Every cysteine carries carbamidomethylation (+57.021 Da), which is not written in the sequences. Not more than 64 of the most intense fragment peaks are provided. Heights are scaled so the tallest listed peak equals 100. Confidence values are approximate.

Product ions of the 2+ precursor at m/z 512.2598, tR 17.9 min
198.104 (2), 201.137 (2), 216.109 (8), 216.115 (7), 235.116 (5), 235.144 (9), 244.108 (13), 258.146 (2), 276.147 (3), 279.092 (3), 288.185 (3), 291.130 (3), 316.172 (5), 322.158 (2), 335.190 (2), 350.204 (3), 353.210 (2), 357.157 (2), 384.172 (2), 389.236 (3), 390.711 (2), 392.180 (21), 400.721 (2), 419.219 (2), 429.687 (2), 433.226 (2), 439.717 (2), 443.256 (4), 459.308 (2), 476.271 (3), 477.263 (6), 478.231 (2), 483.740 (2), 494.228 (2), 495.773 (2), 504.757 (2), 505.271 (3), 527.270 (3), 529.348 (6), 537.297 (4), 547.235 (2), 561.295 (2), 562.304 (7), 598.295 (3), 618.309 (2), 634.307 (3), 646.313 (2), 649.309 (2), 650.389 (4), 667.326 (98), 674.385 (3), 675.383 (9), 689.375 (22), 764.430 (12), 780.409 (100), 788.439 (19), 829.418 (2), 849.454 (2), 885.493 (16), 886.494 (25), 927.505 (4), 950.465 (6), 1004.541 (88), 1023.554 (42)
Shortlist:
- GWIYDIEK [likely]
Precursor neutral mass: 1022.505 Da
Labelled peaks:
  389.24 y3
  667.33 y5
  780.41 y6
  390.71 y6²⁺
  483.74 y7²⁺
  244.11 b2
  258.15 y2-H2O
  649.31 y5-H2O
  216.12 a2
  392.18 int. IYD

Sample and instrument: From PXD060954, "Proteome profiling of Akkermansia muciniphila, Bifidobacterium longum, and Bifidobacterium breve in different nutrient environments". The sample analysed here came from Akkermansia muciniphila ATCC BAA-835. Sample conditions: strain: ATCC BAA-835; treatment: monoculture; medium: BHI base medium; material: cell pellet; time: 24 h. Protein cleavage by trypsin. Acquisition instrument: timsTOF Pro.